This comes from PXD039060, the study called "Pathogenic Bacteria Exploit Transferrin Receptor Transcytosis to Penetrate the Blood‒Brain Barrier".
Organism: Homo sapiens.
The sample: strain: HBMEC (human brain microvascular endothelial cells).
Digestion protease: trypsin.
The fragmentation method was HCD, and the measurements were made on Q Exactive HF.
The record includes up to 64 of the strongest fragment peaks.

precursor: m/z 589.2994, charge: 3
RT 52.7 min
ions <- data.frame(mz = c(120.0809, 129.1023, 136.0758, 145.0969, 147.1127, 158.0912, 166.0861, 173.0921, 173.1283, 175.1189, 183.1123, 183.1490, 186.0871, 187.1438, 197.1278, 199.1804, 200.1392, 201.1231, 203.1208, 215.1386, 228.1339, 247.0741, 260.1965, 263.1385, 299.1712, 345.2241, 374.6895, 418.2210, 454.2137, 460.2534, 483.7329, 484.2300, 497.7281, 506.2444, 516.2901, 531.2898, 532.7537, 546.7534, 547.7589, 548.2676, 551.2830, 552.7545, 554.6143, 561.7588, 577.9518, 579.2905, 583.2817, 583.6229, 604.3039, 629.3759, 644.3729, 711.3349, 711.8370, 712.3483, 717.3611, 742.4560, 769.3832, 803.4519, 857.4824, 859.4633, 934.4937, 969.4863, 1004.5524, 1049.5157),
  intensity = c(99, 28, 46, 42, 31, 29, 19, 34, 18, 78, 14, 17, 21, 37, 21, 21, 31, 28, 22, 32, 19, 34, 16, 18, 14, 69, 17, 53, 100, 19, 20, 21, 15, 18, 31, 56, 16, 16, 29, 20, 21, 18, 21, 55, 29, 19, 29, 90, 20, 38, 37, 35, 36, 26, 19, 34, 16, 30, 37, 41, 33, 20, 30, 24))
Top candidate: NALLQLTDSQIADVAR + a calcium ion in place of two protons (+37.947 Da) (site open)
Certainty: 0.90
Runners-up: -
Protein: U5 small nuclear ribonucleoprotein 200 kDa helicase (SNRNP200, O75643); Organism: Homo sapiens
Annotation: y1 175.1189, y3 345.2241, y4 460.2534, y5 531.2898, y6 644.3729, y8 859.4633, y15³⁺ 551.2830, b2 186.0871, b3 299.1712, a2 158.0912, precursor-NH3³⁺ 583.6229